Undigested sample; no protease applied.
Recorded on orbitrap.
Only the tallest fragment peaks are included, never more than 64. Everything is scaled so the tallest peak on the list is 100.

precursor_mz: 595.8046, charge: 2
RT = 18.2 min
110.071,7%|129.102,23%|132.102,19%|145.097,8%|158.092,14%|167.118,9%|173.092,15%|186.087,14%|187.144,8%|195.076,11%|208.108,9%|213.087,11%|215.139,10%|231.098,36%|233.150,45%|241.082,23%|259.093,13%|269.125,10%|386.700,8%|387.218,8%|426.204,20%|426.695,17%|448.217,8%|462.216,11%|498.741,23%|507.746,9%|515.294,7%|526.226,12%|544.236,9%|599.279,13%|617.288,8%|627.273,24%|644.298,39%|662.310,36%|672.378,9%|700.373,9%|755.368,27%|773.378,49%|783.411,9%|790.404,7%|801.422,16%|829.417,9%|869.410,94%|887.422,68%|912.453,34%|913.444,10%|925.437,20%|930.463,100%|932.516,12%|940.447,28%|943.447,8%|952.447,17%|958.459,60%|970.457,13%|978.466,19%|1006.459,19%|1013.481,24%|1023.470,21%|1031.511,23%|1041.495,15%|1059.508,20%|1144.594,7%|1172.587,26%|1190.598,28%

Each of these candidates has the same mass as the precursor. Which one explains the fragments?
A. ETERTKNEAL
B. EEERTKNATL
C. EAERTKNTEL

Choice B (EEERTKNATL). b and y ion matches: 4 for A, 9 for B and 4 for C.

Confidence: near certain
Annotation: 132.102 (y1), 145.097 (int AT-CO), 158.092 (int NA-CO), 173.092 (int AT), 186.087 (int NA), 215.139 (y2-H2O), 231.098 (a2), 233.150 (y2), 241.082 (b2-H2O), 259.093 (b2), 515.294 (int ERTK), 526.226 (b4-H2O), 544.236 (b4), 627.273 (b5-H2O), 755.368 (b6-H2O), 773.378 (b6), 869.410 (b7-H2O), 887.422 (b7), 930.463 (a8), 932.516 (y8), 940.447 (b8-H2O), 958.459 (b8), 1031.511 (a9), 1041.495 (b9-H2O), 1059.508 (b9), 1190.598 (p)